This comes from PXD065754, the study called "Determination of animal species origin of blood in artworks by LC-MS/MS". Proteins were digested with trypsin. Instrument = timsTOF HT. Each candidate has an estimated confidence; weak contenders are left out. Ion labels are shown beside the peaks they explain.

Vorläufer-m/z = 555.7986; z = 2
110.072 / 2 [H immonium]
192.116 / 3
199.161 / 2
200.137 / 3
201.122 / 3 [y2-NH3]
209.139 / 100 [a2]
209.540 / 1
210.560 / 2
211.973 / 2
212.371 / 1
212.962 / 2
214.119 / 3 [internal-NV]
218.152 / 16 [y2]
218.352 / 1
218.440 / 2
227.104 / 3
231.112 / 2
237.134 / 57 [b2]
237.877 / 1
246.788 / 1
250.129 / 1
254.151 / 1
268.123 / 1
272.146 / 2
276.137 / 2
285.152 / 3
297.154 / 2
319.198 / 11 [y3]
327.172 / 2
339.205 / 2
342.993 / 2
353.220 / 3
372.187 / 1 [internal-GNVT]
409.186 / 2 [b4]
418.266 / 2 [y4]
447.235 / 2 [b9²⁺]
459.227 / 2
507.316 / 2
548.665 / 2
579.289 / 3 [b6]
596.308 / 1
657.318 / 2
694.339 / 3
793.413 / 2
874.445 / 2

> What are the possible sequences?
  HVGDLGNVTAK 99%

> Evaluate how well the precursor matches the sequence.
Calculated m/z: 555.7987; error: -0.2 ppm.

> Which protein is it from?
Superoxide dismutase [Cu-Zn] (SOD1, P80566, Gallus gallus), residues 81 to 91 (other genes whose proteins hold it: 1).